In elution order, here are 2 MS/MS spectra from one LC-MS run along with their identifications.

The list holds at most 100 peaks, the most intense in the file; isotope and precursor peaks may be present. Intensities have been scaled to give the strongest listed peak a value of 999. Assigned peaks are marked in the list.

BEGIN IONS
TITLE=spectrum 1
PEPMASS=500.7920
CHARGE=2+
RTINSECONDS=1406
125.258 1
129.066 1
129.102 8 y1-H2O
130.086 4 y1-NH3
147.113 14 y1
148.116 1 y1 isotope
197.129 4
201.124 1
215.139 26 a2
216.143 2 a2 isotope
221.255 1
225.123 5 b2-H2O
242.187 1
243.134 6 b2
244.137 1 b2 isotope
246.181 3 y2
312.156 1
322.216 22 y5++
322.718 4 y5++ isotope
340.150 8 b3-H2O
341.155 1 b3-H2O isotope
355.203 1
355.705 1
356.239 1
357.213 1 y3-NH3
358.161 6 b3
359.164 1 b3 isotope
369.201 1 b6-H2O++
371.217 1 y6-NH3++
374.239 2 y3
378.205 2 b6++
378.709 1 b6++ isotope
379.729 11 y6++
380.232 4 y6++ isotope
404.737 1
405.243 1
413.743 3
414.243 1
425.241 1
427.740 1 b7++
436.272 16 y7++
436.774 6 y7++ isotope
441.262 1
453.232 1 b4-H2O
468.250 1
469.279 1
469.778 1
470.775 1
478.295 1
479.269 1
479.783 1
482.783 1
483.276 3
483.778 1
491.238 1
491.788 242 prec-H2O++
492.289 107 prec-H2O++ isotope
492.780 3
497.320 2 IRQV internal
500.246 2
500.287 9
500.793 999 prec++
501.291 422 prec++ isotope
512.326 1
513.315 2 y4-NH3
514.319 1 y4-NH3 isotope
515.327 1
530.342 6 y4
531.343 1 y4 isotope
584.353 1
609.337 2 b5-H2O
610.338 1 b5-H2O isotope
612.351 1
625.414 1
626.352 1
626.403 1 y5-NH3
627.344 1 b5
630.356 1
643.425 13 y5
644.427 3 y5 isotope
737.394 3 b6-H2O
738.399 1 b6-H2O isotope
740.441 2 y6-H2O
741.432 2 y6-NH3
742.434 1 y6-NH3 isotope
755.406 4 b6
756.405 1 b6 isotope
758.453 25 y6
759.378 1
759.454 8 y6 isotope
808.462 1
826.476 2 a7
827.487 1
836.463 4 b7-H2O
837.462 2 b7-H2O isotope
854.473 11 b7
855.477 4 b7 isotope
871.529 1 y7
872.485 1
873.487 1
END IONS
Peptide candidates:
* EIDIRQVK 99%
Mods: none | Monoisotopic mass: 999.5713 Da | Error: -1.8 ppm | Matched intensity: 98%

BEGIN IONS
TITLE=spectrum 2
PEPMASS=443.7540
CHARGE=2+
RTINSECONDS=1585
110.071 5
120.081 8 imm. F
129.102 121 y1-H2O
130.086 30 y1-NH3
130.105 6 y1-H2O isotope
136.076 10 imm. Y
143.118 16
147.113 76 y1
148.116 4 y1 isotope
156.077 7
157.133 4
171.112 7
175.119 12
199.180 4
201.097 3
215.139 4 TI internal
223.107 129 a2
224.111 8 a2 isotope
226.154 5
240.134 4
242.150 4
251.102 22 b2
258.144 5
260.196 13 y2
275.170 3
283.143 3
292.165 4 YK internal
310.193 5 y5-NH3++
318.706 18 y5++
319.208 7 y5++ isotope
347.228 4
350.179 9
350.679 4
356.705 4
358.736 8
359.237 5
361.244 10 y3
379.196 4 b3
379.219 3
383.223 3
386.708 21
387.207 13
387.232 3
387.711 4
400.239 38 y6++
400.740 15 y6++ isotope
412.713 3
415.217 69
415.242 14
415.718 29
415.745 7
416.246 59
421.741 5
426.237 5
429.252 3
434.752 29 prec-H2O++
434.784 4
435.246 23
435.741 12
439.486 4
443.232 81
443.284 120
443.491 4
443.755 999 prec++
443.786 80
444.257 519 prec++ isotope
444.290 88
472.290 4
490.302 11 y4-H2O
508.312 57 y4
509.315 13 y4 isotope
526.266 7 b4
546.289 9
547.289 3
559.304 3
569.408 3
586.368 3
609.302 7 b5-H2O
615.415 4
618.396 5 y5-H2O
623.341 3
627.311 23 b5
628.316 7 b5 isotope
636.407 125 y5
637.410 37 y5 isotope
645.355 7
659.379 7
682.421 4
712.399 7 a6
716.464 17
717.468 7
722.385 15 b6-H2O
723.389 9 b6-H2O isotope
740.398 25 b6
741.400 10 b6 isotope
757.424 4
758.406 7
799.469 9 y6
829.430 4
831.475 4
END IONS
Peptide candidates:
* SYKFTIK 99%
Mods: none | Monoisotopic mass: 885.4960 Da | Error: -2.9 ppm | Matched intensity: 74%

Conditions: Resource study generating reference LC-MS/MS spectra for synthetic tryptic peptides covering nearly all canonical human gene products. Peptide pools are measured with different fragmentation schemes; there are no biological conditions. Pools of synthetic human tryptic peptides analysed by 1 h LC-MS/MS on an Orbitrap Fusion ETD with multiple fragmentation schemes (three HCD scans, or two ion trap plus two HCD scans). Sample details: run type: standard. The fragments were produced by HCD. The sample consists of synthetic peptides.